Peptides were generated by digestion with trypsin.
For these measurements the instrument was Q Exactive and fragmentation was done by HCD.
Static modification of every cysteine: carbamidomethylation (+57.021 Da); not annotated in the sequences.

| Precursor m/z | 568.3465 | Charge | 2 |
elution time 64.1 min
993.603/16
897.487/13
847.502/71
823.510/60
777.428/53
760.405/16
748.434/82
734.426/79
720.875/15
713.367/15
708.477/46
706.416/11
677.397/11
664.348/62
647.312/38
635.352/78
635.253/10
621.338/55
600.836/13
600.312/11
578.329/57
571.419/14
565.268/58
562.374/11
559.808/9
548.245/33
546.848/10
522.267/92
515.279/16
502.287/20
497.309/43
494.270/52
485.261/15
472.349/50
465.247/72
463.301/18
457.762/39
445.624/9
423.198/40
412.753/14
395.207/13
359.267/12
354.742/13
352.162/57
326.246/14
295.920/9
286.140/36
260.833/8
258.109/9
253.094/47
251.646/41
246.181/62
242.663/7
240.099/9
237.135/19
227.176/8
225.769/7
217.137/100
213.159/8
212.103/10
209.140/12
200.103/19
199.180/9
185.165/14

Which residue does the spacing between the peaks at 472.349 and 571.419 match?
Here the gap is 99.070, a match for valine (V) with its residue mass of 99.068.

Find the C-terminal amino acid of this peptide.
Residue: lysine (K).

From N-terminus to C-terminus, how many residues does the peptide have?
10 residues in total.

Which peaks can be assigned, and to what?
ion	m/z
y2	246.181
y3	359.267
y4	472.349
y5	571.419
y6	708.477
y6²⁺	354.742
y7	823.510
y9	993.603
y9²⁺	497.309
b2	200.103
b5	565.268
b6	664.348
b7	777.428
internal GLD	286.140
internal VLL	326.246
internal DHV	352.162
internal GLDH	423.198
internal HVLL	463.301
internal LDHV	465.247

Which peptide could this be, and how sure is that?
(carb)-VGLDHVLLVK
Estimated confidence: 0.85

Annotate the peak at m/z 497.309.
Assignment for m/z 497.309: y9²⁺, i.e. the last 9 residues (GLDHVLLVK), charge 2+.

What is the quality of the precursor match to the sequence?
The m/z should be 568.3453 in theory, so the error is +2.1 ppm.

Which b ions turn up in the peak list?
b2, b5, b6 and b7.